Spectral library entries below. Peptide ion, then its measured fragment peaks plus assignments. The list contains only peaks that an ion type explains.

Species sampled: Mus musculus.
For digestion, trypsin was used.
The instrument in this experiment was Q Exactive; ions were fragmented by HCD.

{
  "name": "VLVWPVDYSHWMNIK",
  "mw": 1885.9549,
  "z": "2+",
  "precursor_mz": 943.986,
  "mz_values": [130.087,136.076,147.113,159.092,185.165,213.160,258.161,260.198,286.156,312.155,312.229,374.241,383.209,399.242,470.313,498.310,505.281,691.361,695.336,699.311,779.864,788.375,828.423,915.451,1078.518,1193.546,1292.609,1371.652,1372.645,1389.668,1575.751],
  "intensity_values": [44,39,73,309,210,672,95,37,124,48,467,44,41,45,77,160,54,86,463,43,141,349,75,74,106,128,75,53,56,999,133],
  "ann": ["y1-NH3","imm Y","y1","imm W","a2","b2","int. VW-CO","y2","int. VW","int. PVD","b3","y3","int. VWP","int. LVW","a4","b4","y4","y5","y11(2+)","int. PVDYSH","y12-NH3(2+)","y12(2+)","y6","y7","y8","y9","y10","y11-H2O","y11-NH3","y11","y12"]
}
Est. probability: 0.99